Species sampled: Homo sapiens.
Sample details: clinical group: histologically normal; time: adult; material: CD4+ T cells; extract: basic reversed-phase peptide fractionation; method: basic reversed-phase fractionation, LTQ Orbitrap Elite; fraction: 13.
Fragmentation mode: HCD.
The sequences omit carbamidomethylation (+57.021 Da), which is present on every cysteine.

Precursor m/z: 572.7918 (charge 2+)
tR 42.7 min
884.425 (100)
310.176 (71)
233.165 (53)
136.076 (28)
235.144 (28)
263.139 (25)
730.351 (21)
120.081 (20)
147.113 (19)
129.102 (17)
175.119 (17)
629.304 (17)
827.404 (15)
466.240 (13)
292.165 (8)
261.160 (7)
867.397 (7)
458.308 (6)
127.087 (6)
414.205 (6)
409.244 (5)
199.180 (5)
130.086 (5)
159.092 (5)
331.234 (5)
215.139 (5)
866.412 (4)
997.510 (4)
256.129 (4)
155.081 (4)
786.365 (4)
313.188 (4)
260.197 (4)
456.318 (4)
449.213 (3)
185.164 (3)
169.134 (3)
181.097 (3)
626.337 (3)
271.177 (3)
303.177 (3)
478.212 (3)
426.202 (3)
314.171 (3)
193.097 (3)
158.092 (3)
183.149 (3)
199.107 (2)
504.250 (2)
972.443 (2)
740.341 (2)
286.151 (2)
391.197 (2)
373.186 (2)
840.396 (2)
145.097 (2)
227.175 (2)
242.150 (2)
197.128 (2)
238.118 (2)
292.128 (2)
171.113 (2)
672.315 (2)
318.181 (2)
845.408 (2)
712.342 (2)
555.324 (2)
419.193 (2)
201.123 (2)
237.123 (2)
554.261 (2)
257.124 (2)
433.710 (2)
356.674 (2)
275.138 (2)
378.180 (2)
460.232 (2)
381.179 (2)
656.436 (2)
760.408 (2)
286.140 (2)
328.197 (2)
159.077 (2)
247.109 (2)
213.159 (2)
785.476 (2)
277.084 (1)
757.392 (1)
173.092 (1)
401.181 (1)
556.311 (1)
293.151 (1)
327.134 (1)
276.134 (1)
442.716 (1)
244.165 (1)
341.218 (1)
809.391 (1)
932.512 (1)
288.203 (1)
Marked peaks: 175.12: y1 +R; 303.18: y2 +Q; 466.24: y3 +Y; 629.30: y4 +Y; 730.35: y5 +T; 827.40: y6 +P; 414.21: y6++; 884.43: y7 +G; 442.72: y7++; 997.51: y8 +I; 261.16: b2 +FI; 318.18: b3 +G; 158.09: y1-NH3; 286.15: y2-NH3; 449.21: y3-NH3; 712.34: y5-H2O; 356.67: y5-H2O++; 809.39: y6-H2O; 866.41: y7-H2O; 867.40: y7-NH3; 433.71: y7-H2O++; 233.17: a2; 127.09: internal-GP-CO; 155.08: internal-GP; 171.11: internal-IG; 181.10: internal-PT-H2O; 199.11: internal-PT; 238.12: internal-GPT-H2O; 256.13: internal-GPT; 292.13: internal-YQ; 327.13: internal-YY; 419.19: internal-GPTY; 120.08: immonium F; 136.08: immonium Y
Call: FIGPTYYQR (prob. 99%)
Modifications: none
Calculated mass: 1143.5713 Da
Mass error: -2.0 ppm
Matched intensity: 54%
Source protein: DNA-directed RNA polymerase II subunit RPB2 (POLR2B, P30876)
Position in protein: 1042-1050
Organism: Homo sapiens
Residues the ladder does not order: none